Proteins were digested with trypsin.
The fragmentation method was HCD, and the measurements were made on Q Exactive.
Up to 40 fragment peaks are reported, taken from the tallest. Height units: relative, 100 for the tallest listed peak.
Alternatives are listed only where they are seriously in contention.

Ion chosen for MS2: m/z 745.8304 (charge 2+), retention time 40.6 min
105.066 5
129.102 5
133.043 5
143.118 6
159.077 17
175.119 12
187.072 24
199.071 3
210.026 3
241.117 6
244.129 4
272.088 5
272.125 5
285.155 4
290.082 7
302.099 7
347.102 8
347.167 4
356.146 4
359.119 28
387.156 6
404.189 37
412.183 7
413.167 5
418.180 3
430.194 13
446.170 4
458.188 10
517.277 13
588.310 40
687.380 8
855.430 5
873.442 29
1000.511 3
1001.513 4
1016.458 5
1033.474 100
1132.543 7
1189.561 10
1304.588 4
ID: DADGVC(+57.02)EGVAIGGDR (prob. 0.99)
Mods: carbamidomethylation on C6
Error: -0.3 ppm
Share of listed intensity explained: 83%
Cleavages seen: 11 of 14
Observed mass: 1489.646 Da
Ions assigned: y1 (175.12) | y3 (347.17) | y4 (404.19) | y5 (517.28) | y6 (588.31) | y7 (687.38) | y9 (873.44) | y10 (1033.47) | y11 (1132.54) | y12 (1189.56) | y13 (1304.59) | b2 (187.07) | b3 (302.10) | b4 (359.12) | b5 (458.19) | y9-H2O (855.43) | a2 (159.08) | a5 (430.19) | internal DGV (272.13) | internal C(+57.02)E (290.08) | internal C(+57.02)EG (347.10) | internal GVC(+57.02)E (446.17) | imm(C(cam)) (133.04)